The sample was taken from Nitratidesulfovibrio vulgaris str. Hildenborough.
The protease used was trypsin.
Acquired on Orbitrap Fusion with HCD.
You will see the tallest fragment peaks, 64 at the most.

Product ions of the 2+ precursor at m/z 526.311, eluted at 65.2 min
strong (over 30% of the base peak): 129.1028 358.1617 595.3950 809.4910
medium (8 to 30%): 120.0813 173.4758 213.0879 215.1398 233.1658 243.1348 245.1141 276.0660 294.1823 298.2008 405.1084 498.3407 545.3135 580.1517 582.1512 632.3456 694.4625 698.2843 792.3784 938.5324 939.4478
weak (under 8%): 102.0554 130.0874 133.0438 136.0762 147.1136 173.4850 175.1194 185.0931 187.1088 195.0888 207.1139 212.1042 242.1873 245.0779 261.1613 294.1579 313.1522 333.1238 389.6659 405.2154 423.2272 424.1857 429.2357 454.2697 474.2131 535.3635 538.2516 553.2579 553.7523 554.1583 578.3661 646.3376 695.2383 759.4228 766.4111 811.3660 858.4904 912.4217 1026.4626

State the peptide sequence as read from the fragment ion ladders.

Charge 2+ and m/z 526.311 put the neutral mass of the precursor at 1050.607 Da.

Take water plus a proton (19.018) as the start and read the y series from the C-terminus:
y1 175.1194: +156.1016 = R
y(n) 498.3407: +323.2213 = a gap of unknown composition
y(n) 595.3950: +97.0543 = P
y(n) 694.4625: +99.0675 = V
y(n) 809.4910: +115.0285 = D
y(n) 938.5324: +129.0414 = E
Spacing between the final y ion and MH+: 113.08 = L/I

b series, reading in from the N-terminus, initial value a proton (1.007):
b2 243.1348: +242.1275 = a gap, perhaps E + L/I, or K + N
b3 358.1617: +115.0269 = D

That gives LEDVP[323.2213 Da]R; these steps do not settle the rest. Mass does not tell L from I, so L stands for either.

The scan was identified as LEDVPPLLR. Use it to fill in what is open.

323.2213: PLL, 323.221 by calculation
Calculated mass 1050.607 Da; observed 1050.607 Da.

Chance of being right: 99%
Fragment assignments: 102.0554 (immonium E) | 175.1194 (y1) | 215.1398 (a2) | 243.1348 (b2) | 245.0779 (int. ED) | 294.1823 (int. VPP) | 298.2008 (y5^2) | 358.1617 (b3) | 498.3407 (y4) | 578.3661 (y5-17) | 595.3950 (y5) | 694.4625 (y6) | 809.4910 (y7) | 938.5324 (y8)